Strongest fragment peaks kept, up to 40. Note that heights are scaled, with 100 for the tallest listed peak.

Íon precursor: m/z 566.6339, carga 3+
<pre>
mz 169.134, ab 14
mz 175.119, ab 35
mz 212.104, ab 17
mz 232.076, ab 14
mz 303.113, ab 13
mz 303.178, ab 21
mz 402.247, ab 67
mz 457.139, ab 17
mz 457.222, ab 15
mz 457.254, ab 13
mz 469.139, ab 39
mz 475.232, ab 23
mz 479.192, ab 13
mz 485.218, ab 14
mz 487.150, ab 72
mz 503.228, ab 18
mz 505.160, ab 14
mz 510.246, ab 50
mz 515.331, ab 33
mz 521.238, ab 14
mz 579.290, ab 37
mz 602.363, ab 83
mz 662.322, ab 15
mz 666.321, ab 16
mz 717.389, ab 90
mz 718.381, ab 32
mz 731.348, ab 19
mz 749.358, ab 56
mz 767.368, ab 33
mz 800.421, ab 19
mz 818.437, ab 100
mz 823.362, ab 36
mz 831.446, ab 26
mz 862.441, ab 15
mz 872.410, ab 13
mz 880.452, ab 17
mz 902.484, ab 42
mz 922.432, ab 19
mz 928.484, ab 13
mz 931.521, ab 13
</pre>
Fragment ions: 175.119 -> y1, 303.178 -> y2, 402.247 -> y3, 515.331 -> y4, 602.363 -> y5, 717.389 -> y6, 818.437 -> y7, 931.521 -> y8, 579.290 -> b5, 666.321 -> b6, 767.368 -> b7, 880.452 -> b8, 800.421 -> y7-H2O, 749.358 -> b7-H2O, 862.441 -> b8-H2O
Proposed sequence: VDHGK(+42.01)STLTDSLVQR
Confidence: 99%
Other contenders: n/a
Mods: acetylation on K5
Molecular formula: C71H120N22O26
Calculated mass: 1696.8744 Da
Precursor mass error: +3.2 ppm
Cleavages seen: 10 of 14
From protein: Elongation factor 2 (EFT1, P32324)
Residues the ladder does not order: V1-K5

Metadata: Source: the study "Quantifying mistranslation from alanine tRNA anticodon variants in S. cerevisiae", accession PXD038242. Sample source (organism): Saccharomyces cerevisiae. The sample: material: cells; medium: medium lacking leucine and uracil. Protein digestion was performed with trypsin. Which instrument and fragmentation? Orbitrap Eclipse and HCD.